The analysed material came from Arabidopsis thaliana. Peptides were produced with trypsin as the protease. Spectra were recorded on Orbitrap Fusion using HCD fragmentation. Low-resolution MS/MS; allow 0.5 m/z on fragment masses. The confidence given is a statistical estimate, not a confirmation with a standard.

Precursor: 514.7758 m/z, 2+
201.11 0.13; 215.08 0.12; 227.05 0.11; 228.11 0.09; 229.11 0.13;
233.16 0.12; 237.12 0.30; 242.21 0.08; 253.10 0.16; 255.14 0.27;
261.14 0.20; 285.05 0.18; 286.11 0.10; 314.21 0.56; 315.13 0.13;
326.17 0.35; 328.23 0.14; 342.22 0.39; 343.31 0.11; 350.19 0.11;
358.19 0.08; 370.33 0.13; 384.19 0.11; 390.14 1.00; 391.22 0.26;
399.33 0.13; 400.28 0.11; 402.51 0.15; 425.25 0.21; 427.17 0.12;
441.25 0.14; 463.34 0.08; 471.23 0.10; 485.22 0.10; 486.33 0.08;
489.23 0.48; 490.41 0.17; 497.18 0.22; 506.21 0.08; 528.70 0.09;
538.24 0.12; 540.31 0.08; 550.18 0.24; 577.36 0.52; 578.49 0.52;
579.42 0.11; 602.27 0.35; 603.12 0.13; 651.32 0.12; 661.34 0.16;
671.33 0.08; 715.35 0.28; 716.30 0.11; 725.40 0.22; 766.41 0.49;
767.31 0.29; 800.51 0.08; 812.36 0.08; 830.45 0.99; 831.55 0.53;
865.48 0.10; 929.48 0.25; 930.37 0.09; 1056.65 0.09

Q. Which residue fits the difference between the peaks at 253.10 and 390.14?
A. Peak-to-peak difference 137.04; matches histidine (H), residue mass 137.06.

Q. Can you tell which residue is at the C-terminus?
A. Residue: serine (S).

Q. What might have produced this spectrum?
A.
  VVDLIVHM[Oxidation]S - 99%

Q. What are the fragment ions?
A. 390.14 = y3; 830.45 = y7; 314.21 = b3; 831.55 = y7 M+1; 489.23 = y4; 602.27 = y5; 715.35 = y6; 391.22 = y3 M+1; 929.48 = y8; 490.41 = y4 M+1; 253.10 = y2; 603.12 = y5 M+1; 427.17 = b4; 716.30 = y6 M+1; 471.23 = y4-H2O; 930.37 = y8 M+1; 358.19 = y6²⁺; 540.31 = b5; 812.36 = y7-H2O

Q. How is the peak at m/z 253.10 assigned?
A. The ion y2 accounts for m/z 253.10: the last 2 residues (MS), charge 1+.